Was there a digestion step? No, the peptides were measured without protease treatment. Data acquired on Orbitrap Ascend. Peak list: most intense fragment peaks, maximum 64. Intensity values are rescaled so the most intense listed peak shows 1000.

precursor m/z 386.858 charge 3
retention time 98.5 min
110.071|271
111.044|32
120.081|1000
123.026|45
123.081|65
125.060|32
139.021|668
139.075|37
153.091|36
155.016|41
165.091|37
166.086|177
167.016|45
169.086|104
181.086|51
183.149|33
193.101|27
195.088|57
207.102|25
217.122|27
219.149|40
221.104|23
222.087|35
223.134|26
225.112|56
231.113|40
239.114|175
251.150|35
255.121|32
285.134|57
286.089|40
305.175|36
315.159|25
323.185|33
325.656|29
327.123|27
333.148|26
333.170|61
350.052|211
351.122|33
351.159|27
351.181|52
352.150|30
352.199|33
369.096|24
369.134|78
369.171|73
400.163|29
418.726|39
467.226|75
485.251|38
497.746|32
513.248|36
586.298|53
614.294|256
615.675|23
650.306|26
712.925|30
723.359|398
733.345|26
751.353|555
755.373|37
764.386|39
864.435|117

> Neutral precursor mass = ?
(m/z − 1.00728) × 3 = 1157.552 Da.

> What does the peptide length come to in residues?
9 residues long.

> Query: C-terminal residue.
Phenylalanine, F.

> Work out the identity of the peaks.
166.086 y1+ +F; 239.114 b2+ +TH; 352.199 b3+ +L; 467.226 b4+ +D; 614.294 b5+ +F; 751.353 b6+ +H; 864.435 b7+ +L; 221.104 b2-H2O+; 225.112 b4-H2O++; 733.345 b6-H2O+; 586.298 a5+; 723.359 a6+; 251.150 internal HL; 285.134 internal FH; 400.163 internal DFH; 513.248 internal HLDF; 110.071 Imm-H; 120.081 Imm-F

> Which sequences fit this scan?
THLDFHLEF, confident, 99%

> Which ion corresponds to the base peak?
The peak at m/z 120.081 belongs to Imm-F, i.e. the immonium ion of phenylalanine.